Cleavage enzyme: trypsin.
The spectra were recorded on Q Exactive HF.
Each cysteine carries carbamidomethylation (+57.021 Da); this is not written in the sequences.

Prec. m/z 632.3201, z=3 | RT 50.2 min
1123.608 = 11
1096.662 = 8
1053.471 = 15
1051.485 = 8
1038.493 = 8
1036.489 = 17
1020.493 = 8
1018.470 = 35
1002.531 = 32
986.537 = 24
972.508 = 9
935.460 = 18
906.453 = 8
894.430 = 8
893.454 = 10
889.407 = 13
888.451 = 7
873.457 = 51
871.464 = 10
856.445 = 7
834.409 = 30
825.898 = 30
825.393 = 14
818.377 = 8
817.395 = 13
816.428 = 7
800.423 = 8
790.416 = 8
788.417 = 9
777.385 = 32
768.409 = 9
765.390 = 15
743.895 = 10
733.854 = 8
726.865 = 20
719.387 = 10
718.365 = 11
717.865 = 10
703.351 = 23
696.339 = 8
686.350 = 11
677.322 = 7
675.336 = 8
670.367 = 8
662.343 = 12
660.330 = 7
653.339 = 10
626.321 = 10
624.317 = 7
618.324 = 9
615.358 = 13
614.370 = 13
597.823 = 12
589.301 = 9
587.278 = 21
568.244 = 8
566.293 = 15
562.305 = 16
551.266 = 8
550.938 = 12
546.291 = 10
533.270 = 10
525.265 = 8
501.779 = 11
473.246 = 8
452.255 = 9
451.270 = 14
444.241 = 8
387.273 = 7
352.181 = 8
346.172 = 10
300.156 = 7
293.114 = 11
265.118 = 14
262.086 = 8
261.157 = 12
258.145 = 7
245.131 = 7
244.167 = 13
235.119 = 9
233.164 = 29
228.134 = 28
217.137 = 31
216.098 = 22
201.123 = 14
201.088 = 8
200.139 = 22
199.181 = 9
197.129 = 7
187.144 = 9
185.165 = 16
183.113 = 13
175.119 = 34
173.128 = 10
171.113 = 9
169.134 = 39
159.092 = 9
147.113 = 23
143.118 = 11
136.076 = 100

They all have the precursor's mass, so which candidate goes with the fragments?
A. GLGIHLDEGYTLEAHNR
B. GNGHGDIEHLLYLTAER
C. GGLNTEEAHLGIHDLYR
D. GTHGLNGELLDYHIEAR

Chosen: C (GGLNTEEAHLGIHDLYR).

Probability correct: 0.99
Fragment matches:
m/z 136.08: Imm-Y
m/z 175.12: y1
m/z 200.14: a3
m/z 228.13: b3
m/z 352.18: y5²⁺
m/z 451.27: y3
m/z 562.31: y9²⁺
m/z 566.29: y4
m/z 597.82: y10²⁺
m/z 653.34: y11-H2O²⁺
m/z 662.34: y11²⁺
m/z 703.35: y5
m/z 717.87: y12-H2O²⁺
m/z 718.37: y12-H2O²⁺ 13C
m/z 726.87: y12²⁺
m/z 777.39: y13²⁺
m/z 816.43: y6
m/z 825.90: y14-NH3²⁺
m/z 834.41: y14²⁺
m/z 873.46: y7
m/z 986.54: y8
m/z 1123.61: y9